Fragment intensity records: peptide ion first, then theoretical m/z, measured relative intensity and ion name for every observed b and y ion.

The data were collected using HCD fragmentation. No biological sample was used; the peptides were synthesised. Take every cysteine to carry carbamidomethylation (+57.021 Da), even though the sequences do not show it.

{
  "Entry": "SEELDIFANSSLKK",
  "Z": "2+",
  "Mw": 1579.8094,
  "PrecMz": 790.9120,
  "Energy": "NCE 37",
  "msms": {"147.113": [9.4, "y1"],"217.082": [100.0, "b2"],"275.208": [19.4, "y2"],"346.124": [71.0, "b3"],"388.292": [11.7, "y3"],"459.209": [7.3, "b4"],"475.324": [9.6, "y4"],"562.356": [15.5, "y5"],"574.235": [16.0, "b5"],"676.399": [18.2, "y6"],"687.320": [2.4, "b6"],"747.436": [33.5, "y7"],"894.504": [60.5, "y8"],"1007.588": [26.0, "y9"],"1122.615": [39.8, "y10"],"1235.699": [14.7, "y11"],"1364.742": [7.3, "y12"]}
}

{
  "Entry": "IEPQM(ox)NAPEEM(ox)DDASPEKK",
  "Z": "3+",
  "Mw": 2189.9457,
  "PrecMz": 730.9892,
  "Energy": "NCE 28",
  "msms": {"147.113": [6.1, "y1"],"243.134": [39.4, "b2"],"275.208": [8.1, "y2"],"387.703": [2.6, "y7^2+"],"501.303": [14.3, "y4"],"518.734": [7.4, "y9^2+"],"583.256": [6.8, "y10^2+"],"588.335": [6.6, "y5"],"659.372": [8.2, "y6"],"696.303": [27.5, "y12^2+"],"729.324": [2.7, "b6"],"731.822": [24.1, "y13^2+"],"774.399": [4.7, "y7"],"788.843": [10.0, "y14^2+"],"800.361": [5.1, "b7"],"862.361": [16.7, "y15^2+"],"889.426": [11.6, "y8"],"926.390": [3.9, "y16^2+"],"974.917": [100.0, "y17^2+"],"1036.462": [4.4, "y9"],"1039.438": [4.4, "y18^2+"],"1165.504": [3.7, "y10"],"1391.599": [8.2, "y12"]}
}

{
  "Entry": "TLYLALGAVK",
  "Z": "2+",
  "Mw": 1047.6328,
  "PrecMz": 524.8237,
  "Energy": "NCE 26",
  "msms": {"147.113": [1.9, "y1"],"215.139": [53.4, "b2"],"246.181": [1.3, "y2"],"317.218": [1.3, "y3"],"336.226": [0.1, "y7^2+"],"374.240": [6.0, "y4"],"378.202": [15.6, "b3"],"417.758": [10.4, "y8^2+"],"474.300": [1.4, "y9^2+"],"487.324": [7.9, "y5"],"491.286": [2.1, "b4"],"558.361": [28.4, "y6"],"562.324": [1.3, "b5"],"671.445": [30.9, "y7"],"675.408": [0.5, "b6"],"732.429": [0.2, "b7"],"803.466": [0.3, "b8"],"834.508": [100.0, "y8"],"902.535": [0.2, "b9"],"947.592": [1.4, "y9"]}
}

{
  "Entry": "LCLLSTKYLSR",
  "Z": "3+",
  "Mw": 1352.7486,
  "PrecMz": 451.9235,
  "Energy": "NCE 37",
  "msms": {"175.119": [34.3, "y1"],"262.151": [24.5, "y2"],"269.653": [0.5, "y4^2+"],"274.122": [100.0, "b2"],"333.700": [13.2, "y5^2+"],"375.235": [41.3, "y3"],"384.224": [10.6, "y6^2+"],"387.206": [26.0, "b3"],"427.740": [28.2, "y7^2+"],"484.282": [20.1, "y8^2+"],"500.290": [0.6, "b4"],"538.298": [97.8, "y4"],"540.824": [6.7, "y9^2+"],"590.326": [0.7, "b10^2+"],"620.840": [4.8, "y10^2+"],"666.393": [32.4, "y5"],"767.441": [32.1, "y6"],"854.473": [96.2, "y7"],"967.557": [47.8, "y8"],"979.528": [0.4, "b8"],"1080.641": [3.1, "y9"]}
}

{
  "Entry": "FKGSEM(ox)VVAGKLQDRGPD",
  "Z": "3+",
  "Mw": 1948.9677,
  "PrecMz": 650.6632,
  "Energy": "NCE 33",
  "msms": {"231.098": [5.6, "y2"],"276.171": [32.8, "b2"],"288.119": [4.1, "y3"],"333.192": [3.9, "b3"],"348.655": [9.0, "b6^2+"],"398.189": [4.4, "b7^2+"],"400.698": [3.0, "y7^2+"],"420.224": [1.8, "b4"],"444.220": [21.9, "y4"],"447.723": [1.6, "b8^2+"],"464.746": [10.2, "y8^2+"],"493.257": [15.8, "y9^2+"],"528.775": [17.7, "y10^2+"],"549.267": [3.5, "b5"],"559.247": [17.0, "y5"],"575.800": [0.9, "b11^2+"],"578.309": [12.4, "y11^2+"],"627.844": [7.4, "y12^2+"],"632.342": [4.8, "b12^2+"],"687.306": [38.2, "y6"],"696.302": [10.2, "b6"],"701.361": [9.1, "y13^2+"],"753.885": [0.9, "b14^2+"],"765.883": [6.3, "y14^2+"],"795.371": [14.1, "b7"],"800.390": [58.8, "y7"],"809.399": [8.6, "y15^2+"],"837.909": [100.0, "y16^2+"],"894.439": [5.8, "b8"],"901.957": [6.8, "y17^2+"],"928.485": [8.1, "y8"],"965.476": [3.7, "b9"],"985.506": [40.6, "y9"],"1022.498": [3.3, "b10"],"1056.543": [50.6, "y10"],"1150.593": [1.0, "b11"],"1155.612": [22.3, "y11"],"1254.680": [5.7, "y12"]}
}

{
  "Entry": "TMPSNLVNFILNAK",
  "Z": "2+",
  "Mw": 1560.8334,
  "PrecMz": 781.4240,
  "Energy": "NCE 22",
  "msms": {"147.113": [0.4, "y1"],"218.150": [0.6, "y2"],"233.095": [3.8, "b2"],"330.148": [0.3, "b3"],"332.193": [1.6, "y3"],"417.180": [0.3, "b4"],"445.277": [1.6, "y4"],"531.223": [0.4, "b5"],"558.361": [0.7, "y5"],"573.338": [0.1, "y10^2+"],"644.307": [1.4, "b6"],"665.380": [100.0, "y12^2+"],"705.429": [0.7, "y6"],"730.900": [1.3, "y13^2+"],"743.376": [0.6, "b7"],"819.472": [3.6, "y7"],"857.419": [0.1, "b8"],"918.541": [4.8, "y8"],"1004.487": [0.3, "b9"],"1031.625": [1.1, "y9"],"1117.571": [0.5, "b10"],"1145.668": [1.2, "y10"],"1230.655": [0.3, "b11"],"1232.700": [1.0, "y11"],"1329.753": [9.4, "y12"],"1344.698": [0.1, "b12"],"1415.735": [0.1, "b13"]}
}

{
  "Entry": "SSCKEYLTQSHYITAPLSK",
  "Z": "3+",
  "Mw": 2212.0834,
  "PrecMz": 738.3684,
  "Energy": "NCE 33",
  "msms": {"147.113": [37.1, "y1"],"175.071": [9.1, "b2"],"234.145": [95.9, "y2"],"335.102": [12.3, "b3"],"347.229": [10.3, "y3"],"434.697": [1.4, "b7^2+"],"444.282": [100.0, "y4"],"463.197": [8.2, "b4"],"515.319": [30.0, "y5"],"558.806": [9.6, "y10^2+"],"592.240": [31.1, "b5"],"592.766": [1.6, "b10^2+"],"616.366": [38.9, "y6"],"622.835": [6.0, "y11^2+"],"661.296": [28.1, "b11^2+"],"673.359": [28.1, "y12^2+"],"729.451": [45.0, "y7"],"729.901": [14.8, "y13^2+"],"742.827": [35.2, "b12^2+"],"755.303": [19.4, "b6"],"799.369": [18.5, "b13^2+"],"811.433": [29.9, "y14^2+"],"849.893": [8.2, "b14^2+"],"868.387": [19.5, "b7"],"875.954": [33.9, "y15^2+"],"885.412": [28.5, "b15^2+"],"892.514": [56.7, "y8"],"933.938": [4.9, "b16^2+"],"940.002": [18.9, "y16^2+"],"969.435": [8.0, "b8"],"990.480": [7.4, "b17^2+"],"1020.017": [5.9, "y17^2+"],"1029.573": [15.1, "y9"],"1097.493": [5.8, "b9"],"1116.605": [13.7, "y10"],"1184.525": [9.7, "b10"],"1244.663": [4.3, "y11"],"1321.584": [1.8, "b11"],"1345.711": [6.5, "y12"],"1597.732": [1.5, "b13"]}
}

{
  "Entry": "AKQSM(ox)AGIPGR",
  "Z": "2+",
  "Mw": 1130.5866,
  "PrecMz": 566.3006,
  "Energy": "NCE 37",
  "msms": {"175.119": [46.2, "y1"],"200.139": [47.4, "b2"],"232.140": [9.9, "y2"],"328.198": [28.0, "b3"],"329.193": [100.0, "y3"],"415.230": [9.2, "b4"],"442.277": [11.7, "y4"],"499.299": [45.2, "y5"],"530.782": [12.6, "y10^2+"],"570.336": [55.5, "y6"],"717.371": [9.8, "y7"],"804.403": [48.5, "y8"],"932.462": [32.4, "y9"]}
}

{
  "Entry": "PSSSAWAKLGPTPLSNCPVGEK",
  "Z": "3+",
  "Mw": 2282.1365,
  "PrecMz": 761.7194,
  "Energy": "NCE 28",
  "msms": {"147.113": [36.1, "y1"],"185.092": [65.0, "b2"],"272.124": [22.8, "b3"],"276.155": [19.5, "y2"],"333.177": [25.2, "y3"],"430.193": [23.7, "b5"],"464.748": [12.1, "b9^2+"],"529.298": [35.0, "y5"],"550.774": [77.0, "y10^2+"],"616.273": [42.8, "b6"],"678.335": [23.2, "y13^2+"],"697.377": [17.7, "b14^2+"],"798.924": [31.3, "y15^2+"],"834.443": [57.7, "y16^2+"],"890.404": [56.8, "y8"],"927.483": [100.0, "y17^2+"],"928.489": [54.8, "b9"],"963.001": [26.8, "y18^2+"],"1003.488": [21.7, "y9"],"1006.517": [20.7, "y19^2+"],"1050.033": [83.9, "y20^2+"],"1093.549": [70.1, "y21^2+"],"1100.541": [92.2, "y10"],"1183.611": [18.9, "b12"],"1355.662": [38.8, "y13"]}
}

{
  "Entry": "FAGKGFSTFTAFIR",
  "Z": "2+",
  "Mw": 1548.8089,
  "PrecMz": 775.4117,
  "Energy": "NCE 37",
  "msms": {"175.119": [31.8, "y1"],"219.113": [18.3, "b2"],"276.134": [4.4, "b3"],"288.203": [5.7, "y2"],"404.229": [3.3, "b4"],"435.271": [6.8, "y3"],"461.251": [10.1, "b5"],"506.309": [5.5, "y4"],"607.356": [9.7, "y5"],"637.848": [6.8, "y11^2+"],"666.359": [3.6, "y12^2+"],"701.878": [1.5, "y13^2+"],"754.425": [14.4, "y6"],"855.472": [19.4, "y7"],"942.504": [48.9, "y8"],"1089.573": [27.4, "y9"],"1146.594": [100.0, "y10"],"1274.689": [5.1, "y11"],"1331.711": [12.1, "y12"],"1402.748": [1.3, "y13"]}
}

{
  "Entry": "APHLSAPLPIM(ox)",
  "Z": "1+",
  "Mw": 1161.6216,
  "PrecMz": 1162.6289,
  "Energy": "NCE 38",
  "msms": {"166.053": [39.8, "y1"],"169.097": [14.4, "b2"],"279.137": [23.9, "y2"],"306.156": [100.0, "b3"],"376.190": [90.6, "y3"],"419.240": [36.4, "b4"],"489.274": [10.6, "y4"],"506.272": [36.3, "b5"],"577.309": [26.6, "b6"],"586.327": [9.9, "y5"],"787.446": [11.4, "b8"]}
}